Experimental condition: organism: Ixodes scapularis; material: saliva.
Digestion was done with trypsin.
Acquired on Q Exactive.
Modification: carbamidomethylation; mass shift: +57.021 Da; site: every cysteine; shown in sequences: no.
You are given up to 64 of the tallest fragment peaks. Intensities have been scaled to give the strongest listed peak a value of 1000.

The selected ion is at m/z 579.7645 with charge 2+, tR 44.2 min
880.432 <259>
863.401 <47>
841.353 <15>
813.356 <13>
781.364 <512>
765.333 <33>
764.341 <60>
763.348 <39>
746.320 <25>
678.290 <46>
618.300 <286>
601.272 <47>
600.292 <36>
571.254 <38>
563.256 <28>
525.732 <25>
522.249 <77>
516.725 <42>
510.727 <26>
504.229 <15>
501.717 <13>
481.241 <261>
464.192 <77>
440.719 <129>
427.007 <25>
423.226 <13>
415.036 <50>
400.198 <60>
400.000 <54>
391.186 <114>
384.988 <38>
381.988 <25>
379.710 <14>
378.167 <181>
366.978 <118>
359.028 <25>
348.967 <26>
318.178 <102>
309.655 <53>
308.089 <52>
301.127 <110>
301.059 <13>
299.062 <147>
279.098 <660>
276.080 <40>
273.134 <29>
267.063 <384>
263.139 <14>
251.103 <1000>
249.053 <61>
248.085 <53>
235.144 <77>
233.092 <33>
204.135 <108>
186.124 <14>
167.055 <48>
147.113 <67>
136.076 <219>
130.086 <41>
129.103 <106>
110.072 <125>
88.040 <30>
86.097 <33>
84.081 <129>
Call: DYVYHYNGK 0.99
Molecular formula: C54H71N13O16
Monoisotopic mass: 1157.5142 Da
Explained intensity: 77%
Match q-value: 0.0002
Residues whose order the peaks leave open: none
Explained peaks:
| m/z | ion |
|---|---|
| 251.103 | a2 |
| 279.098 | b2 |
| 781.364 | y6 |
| 618.300 | y5 |
| 481.241 | y4 |
| 880.432 | y7 |
| 136.076 | Imm-Y |
| 378.167 | b3 |
| 440.719 | y7²⁺ |
| 84.081 | Imm-K-NH3 |
| 110.072 | Imm-H |
| 391.186 | y6²⁺ |
| 301.127 | internal YH |
| 204.135 | y2 |
| 129.103 | y1-H2O |
| 318.178 | y3 |
| 464.192 | internal YHY |
| 522.249 | y8²⁺ |
| 235.144 | internal YV-CO |
| 147.113 | y1 |
| 400.198 | internal VYH |
| 764.341 | y6-NH3 |
| 309.655 | y5²⁺ |
| 863.401 | y7-NH3 |
| 601.272 | y5-NH3 |
| 678.290 | b5 |
| 130.086 | y1-NH3 |
| 571.254 | precursor-NH3²⁺ |
| 88.040 | a1 |
| 273.134 | internal YH-CO |
| 841.353 | b6 |
| 263.139 | internal YV |
| 186.124 | y2-H2O |
| 813.356 | a6 |